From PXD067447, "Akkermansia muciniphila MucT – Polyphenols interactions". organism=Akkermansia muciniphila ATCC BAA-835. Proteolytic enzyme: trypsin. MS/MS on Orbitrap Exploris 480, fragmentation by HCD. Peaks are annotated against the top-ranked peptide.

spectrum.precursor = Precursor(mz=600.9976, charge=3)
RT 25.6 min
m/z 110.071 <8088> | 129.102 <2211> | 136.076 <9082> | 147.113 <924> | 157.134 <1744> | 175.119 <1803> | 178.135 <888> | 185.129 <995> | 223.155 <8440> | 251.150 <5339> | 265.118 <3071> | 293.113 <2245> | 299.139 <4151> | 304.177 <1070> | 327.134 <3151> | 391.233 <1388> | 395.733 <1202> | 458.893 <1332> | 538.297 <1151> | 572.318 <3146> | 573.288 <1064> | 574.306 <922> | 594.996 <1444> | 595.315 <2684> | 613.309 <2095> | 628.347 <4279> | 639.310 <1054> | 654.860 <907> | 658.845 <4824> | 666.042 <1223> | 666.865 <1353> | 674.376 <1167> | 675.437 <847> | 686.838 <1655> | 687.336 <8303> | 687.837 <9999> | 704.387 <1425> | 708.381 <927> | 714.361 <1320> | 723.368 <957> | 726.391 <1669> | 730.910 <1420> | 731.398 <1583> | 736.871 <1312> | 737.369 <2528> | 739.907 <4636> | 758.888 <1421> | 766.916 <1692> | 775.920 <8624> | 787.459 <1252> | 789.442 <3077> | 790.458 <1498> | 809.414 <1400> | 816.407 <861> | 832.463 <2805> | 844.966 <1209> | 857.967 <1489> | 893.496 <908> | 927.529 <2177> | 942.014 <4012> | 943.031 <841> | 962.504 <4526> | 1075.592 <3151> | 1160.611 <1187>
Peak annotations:
m/z 147.11: y1
m/z 391.23: y3
m/z 675.44: y5
m/z 790.46: y6
m/z 395.73: y6(2+)
m/z 962.50: y8
m/z 1075.59: y9
m/z 538.30: y9(2+)
m/z 666.87: y12(2+)
m/z 775.92: y14(2+)
m/z 832.46: y15(2+)
m/z 251.15: b2
m/z 613.31: b6
m/z 726.39: b7
m/z 129.10: y1-H2O
m/z 731.40: y13-H2O(2+)
m/z 766.92: y14-H2O(2+)
m/z 304.18: b3-H2O
m/z 708.38: b7-H2O
m/z 223.16: a2
m/z 595.00: parent-H2O(3+)
m/z 595.32: parent-NH3(3+)
m/z 110.07: H immonium
What it could be:
- HIAFGSILGDDRKPFK, 99%
Modifications: none; Chemical formula: C83H129N23O22; Precursor error: +1.5 ppm; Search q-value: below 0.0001; Source protein: Arginine--tRNA ligase (argS, B2UPU8); Residues: 376-391; Organism: Akkermansia muciniphila; Residues the ladder does not order: A3-F4, G5-S6, G9-D10, R12-K13, P14-F15